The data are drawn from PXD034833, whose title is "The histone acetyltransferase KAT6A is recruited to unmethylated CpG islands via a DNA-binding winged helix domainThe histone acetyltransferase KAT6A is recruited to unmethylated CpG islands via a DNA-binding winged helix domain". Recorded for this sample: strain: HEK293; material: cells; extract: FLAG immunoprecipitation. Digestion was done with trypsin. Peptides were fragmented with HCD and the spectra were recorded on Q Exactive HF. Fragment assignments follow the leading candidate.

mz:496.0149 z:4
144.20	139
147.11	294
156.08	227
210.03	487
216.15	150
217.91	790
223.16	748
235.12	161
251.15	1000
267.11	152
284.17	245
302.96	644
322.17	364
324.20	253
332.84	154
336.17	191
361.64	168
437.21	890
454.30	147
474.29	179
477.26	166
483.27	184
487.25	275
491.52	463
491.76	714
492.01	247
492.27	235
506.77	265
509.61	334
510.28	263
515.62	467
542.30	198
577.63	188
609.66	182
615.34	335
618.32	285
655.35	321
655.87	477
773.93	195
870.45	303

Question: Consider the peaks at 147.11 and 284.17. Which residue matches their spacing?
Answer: The residue matching the gap of 137.06 is histidine (H), residue mass 137.06.

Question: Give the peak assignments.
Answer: y(1) = 147.11 | y(2) = 284.17 | y(5) = 655.35 | y(7) = 870.45 | y(12)++ = 655.87 | y(13)+++ = 483.27 | y(14)+++ = 515.62 | y(16)+++ = 577.63 | y(17)+++ = 615.34 | b(2) = 251.15 | b(4) = 437.21 | b(6)++ = 336.17 | b(10)++ = 506.77 | a(2) = 223.16 | precursor-H2O++++ = 491.52 | precursor-NH3++++ = 491.76 | internal PH = 235.12 | internal EH = 267.11 | internal PHGKG = 477.26 | precursor-NH3++++ isotope = 492.01

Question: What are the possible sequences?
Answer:
#1 HLGEPHGKGVVSQNKEHK | confident

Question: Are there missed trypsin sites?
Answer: missed=2; after K8 and K15.

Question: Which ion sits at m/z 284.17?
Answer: m/z: 284.17 | Ion: y(2) | Description: the last 2 residues (HK), charge 1+

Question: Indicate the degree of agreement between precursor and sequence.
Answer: Compared with the calculated m/z (496.0145), the error amounts to +0.8 ppm.